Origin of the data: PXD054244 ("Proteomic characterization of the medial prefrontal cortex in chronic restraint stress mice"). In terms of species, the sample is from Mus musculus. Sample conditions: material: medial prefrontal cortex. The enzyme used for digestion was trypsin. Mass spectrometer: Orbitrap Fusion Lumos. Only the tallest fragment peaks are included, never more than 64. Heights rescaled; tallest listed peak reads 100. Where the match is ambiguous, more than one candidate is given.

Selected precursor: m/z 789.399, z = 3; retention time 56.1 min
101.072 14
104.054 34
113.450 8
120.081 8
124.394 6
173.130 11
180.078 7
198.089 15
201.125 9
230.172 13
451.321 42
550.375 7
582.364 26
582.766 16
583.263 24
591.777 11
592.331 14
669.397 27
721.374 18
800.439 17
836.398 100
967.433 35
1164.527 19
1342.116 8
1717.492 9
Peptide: (tmtpro)-ATDEDMQSLASLMSMK(tmtpro)
Probability: 0.90
PTMs: a TMTpro tag on the N-terminus and a TMTpro tag on K16
Matched intensity: 74%
Cleavages seen: 8 of 15
Source protein: EH domain-binding protein 1 (Ehbp1, Q69ZW3)
Location: 164-179
Order not shown by the fragments: A1-D3, Q7-L12
Explained peaks:
101.072 14 immonium Q
104.054 34 immonium M
113.450 8 none
120.081 8 none
124.394 6 none
173.130 11 SL-CO internal
180.078 7 none
198.089 15 none
201.125 9 SL internal
230.172 13 none
451.321 42 y1
550.375 7 none
582.364 26 y2
582.766 16 none
583.263 24 none
591.777 11 none
592.331 14 b3
669.397 27 y3
721.374 18 b4
800.439 17 y4
836.398 100 b5
967.433 35 b6
1164.527 19 b8-H2O
1342.116 8 none
1717.492 9 none